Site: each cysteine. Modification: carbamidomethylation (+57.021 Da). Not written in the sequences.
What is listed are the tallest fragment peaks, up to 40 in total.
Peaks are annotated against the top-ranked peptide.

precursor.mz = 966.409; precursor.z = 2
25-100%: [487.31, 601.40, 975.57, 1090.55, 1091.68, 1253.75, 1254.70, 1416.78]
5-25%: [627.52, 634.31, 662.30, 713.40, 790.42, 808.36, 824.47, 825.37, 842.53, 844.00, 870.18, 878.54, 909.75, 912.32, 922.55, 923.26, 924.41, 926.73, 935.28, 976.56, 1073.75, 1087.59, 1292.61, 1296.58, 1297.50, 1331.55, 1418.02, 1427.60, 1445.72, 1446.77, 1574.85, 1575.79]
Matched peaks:
487.31	y4
601.40	y5 +N
878.54	y7 +NY
975.57	y8 +P
1090.55	y9 +S[Formyl]
1253.75	y10 +Y
627.52	y10 2+
1416.78	y11 +Y
1574.85	y13 +GT
909.75	y15 2+ +NE
842.53	b7
1331.55	b11
1445.72	b12 +N
662.30	b6-NH3
824.47	b7-H2O
825.37	b7-NH3
1427.60	b12-H2O
976.56	y8 13C
1091.68	y9 13C
1254.70	y10 13C
1446.77	b12 13C
1575.79	y13 13C
Candidates, best first: {"NNEGTYYS[Formyl]PNYNPQSR": 0.90}
Theoretical neutral mass: 1930.8082 Da
Intensity explained: 74%
Bonds covered: 9 of 15
Source protein: Ceruloplasmin (CP, P00450)
Protein's organism: Homo sapiens
Observed mass: 1930.803 Da
Order taken from the database: N2-E3, G4-T5, N10-Y11, P13-R16

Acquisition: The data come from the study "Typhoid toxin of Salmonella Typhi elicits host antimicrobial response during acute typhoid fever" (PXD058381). The specimen is from Homo sapiens. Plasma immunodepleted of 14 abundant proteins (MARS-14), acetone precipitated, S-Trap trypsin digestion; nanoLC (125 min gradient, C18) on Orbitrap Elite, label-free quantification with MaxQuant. Recorded for this sample: material: blood plasma, immunodepleted of 14 abundant proteins. The proteins were cleaved with trypsin. Fragmentation by CID; spectra measured on LTQ Orbitrap Elite. Expect fragment mass errors of up to 0.5 m/z.